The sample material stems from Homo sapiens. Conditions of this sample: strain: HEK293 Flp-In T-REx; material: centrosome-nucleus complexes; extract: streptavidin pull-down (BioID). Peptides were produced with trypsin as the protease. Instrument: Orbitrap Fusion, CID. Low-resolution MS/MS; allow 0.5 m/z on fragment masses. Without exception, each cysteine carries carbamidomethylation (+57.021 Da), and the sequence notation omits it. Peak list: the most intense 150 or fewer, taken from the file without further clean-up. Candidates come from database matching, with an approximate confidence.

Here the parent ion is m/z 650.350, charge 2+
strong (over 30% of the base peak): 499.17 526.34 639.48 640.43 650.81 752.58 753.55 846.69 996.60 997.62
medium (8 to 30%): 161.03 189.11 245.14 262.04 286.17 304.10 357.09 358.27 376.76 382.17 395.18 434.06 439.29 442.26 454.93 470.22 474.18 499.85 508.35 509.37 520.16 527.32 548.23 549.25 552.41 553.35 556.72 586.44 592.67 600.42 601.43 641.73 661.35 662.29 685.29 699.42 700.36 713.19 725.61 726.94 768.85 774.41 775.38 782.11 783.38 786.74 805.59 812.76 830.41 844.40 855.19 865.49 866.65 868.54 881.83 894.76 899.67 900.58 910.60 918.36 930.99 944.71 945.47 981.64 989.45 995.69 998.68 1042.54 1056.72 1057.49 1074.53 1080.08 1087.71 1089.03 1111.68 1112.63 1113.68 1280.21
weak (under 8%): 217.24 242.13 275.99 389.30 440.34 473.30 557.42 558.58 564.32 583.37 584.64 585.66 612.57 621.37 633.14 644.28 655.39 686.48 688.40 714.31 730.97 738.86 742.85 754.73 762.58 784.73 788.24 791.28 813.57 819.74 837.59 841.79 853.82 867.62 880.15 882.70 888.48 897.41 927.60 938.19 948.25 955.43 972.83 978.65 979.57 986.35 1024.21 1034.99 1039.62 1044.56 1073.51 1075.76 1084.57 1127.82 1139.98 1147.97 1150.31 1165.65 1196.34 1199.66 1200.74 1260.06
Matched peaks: {"245.14": "y2 +IL", "382.17": "y3 +H", "439.29": "y4 +G", "526.34": "y5 +S", "639.48": "y6 +L", "752.58": "y7 +I", "376.76": "y7++", "899.67": "y8 +F", "996.60": "y9 +P", "499.17": "y9++", "1111.68": "y10 +D", "189.11": "b2 +TS", "304.10": "b3 +D", "548.23": "b5 +PF", "661.35": "b6 +I", "774.41": "b7 +L", "508.35": "y5-H2O", "621.37": "y6-H2O", "978.65": "y9-H2O", "286.17": "b3-H2O", "440.34": "y4 isotope"}
Best match: TSDPFILSGHIL (confidence 99%)
Modifications: none; Formula: C60H94N14O18; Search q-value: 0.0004; Source protein: Zinc finger protein 711 (ZNF711, Q9Y462); Protein positions: 656-667; Measured neutral mass: 1298.685 Da; Residues the ladder does not order: T1-S2